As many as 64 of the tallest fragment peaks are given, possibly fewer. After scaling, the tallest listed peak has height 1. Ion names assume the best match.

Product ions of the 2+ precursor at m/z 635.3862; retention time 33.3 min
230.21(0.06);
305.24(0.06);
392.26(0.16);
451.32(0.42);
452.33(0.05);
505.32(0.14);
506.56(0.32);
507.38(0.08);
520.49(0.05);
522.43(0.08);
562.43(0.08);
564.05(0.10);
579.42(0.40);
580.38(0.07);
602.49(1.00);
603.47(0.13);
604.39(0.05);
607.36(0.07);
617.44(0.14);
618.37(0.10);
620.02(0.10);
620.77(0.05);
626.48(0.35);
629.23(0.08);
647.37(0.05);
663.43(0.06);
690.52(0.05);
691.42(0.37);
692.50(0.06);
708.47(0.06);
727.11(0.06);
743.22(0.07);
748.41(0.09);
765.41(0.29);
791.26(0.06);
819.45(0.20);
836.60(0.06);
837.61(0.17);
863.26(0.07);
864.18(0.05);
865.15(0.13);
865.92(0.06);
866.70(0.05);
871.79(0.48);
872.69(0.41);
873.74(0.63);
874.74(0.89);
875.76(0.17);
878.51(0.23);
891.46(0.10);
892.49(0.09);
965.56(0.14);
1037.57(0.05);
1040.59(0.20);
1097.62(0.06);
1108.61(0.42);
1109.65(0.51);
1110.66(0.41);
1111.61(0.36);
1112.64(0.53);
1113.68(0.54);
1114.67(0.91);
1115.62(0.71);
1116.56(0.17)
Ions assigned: 451.32 = y1 +K[TMTpro], 522.43 = y2 +A, 579.42 = y3 +G, 708.47 = y4 +E, 765.41 = y5 +G, 878.51 = y6 +L, 392.26 = b1 +[TMTpro]-S, 505.32 = b2 +L, 691.42 = b4 +GE, 748.41 = b5 +G, 819.45 = b6 +A, 690.52 = y4-H2O, 663.43 = a4, 626.48 = p-H2O++, 452.33 = y1 iso1, 580.38 = y3 iso1, 692.50 = b4 iso1
Peptide candidates:
1) [TMTpro]-SLGEGAK[TMTpro] - high
Precursor error: -0.6 ppm
Bonds covered: 6 of 6
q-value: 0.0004
From protein: Rootletin (CROCC, Q5TZA2)
Species: Homo sapiens
Neutral mass: 1268.758 Da

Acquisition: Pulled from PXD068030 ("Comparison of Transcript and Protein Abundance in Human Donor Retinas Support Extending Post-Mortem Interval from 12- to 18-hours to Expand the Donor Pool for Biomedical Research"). The biological material was derived from Homo sapiens. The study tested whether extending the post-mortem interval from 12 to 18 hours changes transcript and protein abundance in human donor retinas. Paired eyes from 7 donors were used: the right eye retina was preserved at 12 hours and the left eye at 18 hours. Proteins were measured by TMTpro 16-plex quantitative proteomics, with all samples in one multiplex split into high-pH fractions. Experimental condition: material: retina (macular punch inferior to fovea); mixed in multiplex: post-mortem interval 12 h and 18 h, 7 donors; fraction: high pH fraction 26% acetonitrile. Proteins were digested with trypsin. Fragment spectra were generated by CID and measured on Orbitrap Eclipse. Fragments were measured at unit resolution, so match them within 0.5 m/z.